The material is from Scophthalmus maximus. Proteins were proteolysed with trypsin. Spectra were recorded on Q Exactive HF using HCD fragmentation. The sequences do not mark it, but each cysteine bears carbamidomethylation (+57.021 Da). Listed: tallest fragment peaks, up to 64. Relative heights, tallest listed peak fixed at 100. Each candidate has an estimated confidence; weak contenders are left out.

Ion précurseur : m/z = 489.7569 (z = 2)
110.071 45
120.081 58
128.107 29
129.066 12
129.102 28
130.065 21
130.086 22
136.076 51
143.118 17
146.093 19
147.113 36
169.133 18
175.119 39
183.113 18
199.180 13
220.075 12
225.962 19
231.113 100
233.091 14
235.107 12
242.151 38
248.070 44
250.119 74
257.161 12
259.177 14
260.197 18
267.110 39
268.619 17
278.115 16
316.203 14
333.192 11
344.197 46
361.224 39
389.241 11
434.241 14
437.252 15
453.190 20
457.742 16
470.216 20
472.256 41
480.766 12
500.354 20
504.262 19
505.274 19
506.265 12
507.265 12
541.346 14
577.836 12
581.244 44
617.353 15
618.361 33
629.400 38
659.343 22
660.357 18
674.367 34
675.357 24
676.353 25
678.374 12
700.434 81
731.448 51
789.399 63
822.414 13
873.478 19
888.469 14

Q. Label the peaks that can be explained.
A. 129.10 is y1-H2O, 130.09 is y1-NH3, 147.11 is y1, 220.08 is a2, 248.07 is b2, 333.19 is y2, 434.24 is y3, 505.27 is y4, 618.36 is y5, 731.45 is y6, 873.48 is y7-H2O

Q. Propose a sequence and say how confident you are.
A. SCLLATWK
Posterior probability: 0.99